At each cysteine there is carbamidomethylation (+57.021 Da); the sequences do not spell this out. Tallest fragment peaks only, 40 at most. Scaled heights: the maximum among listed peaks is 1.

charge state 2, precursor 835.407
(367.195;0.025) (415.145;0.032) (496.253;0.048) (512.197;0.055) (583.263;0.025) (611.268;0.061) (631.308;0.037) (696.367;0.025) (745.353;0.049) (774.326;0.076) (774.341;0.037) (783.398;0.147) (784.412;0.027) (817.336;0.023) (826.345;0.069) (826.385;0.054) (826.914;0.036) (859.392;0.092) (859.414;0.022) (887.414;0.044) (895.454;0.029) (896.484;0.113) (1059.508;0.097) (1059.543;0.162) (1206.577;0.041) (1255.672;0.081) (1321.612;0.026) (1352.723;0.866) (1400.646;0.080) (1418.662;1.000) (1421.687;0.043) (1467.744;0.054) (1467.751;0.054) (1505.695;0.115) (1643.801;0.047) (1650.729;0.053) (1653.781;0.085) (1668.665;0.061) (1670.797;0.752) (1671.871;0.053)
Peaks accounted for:
496.253: y4
696.367: y6
783.398: y7
896.484: y8
1059.543: y9
1255.672: y11
1352.723: y12
1467.751: y13
415.145: b4
512.197: b5
611.268: b6
774.326: b7
887.414: b8
859.414: a8
Proposed peptides:
* SDN[Deamidated]PPVYISTVTYGR (confident)
Calculated mass: 1668.7995 Da
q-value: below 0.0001
Neutral mass: 1668.799 Da
Order not shown by the fragments: S1-D2, T10-V11, T12-R15

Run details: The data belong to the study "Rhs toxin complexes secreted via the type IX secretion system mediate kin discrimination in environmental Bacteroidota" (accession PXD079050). Taxon: Chryseobacterium nematophagum. Conditions of this sample: material: culture supernatant (secreted proteins); genotype: wild type; time: overnight culture; extract: TCA precipitation. Protease for the digest: trypsin. Mass spectrometer used: timsTOF HT.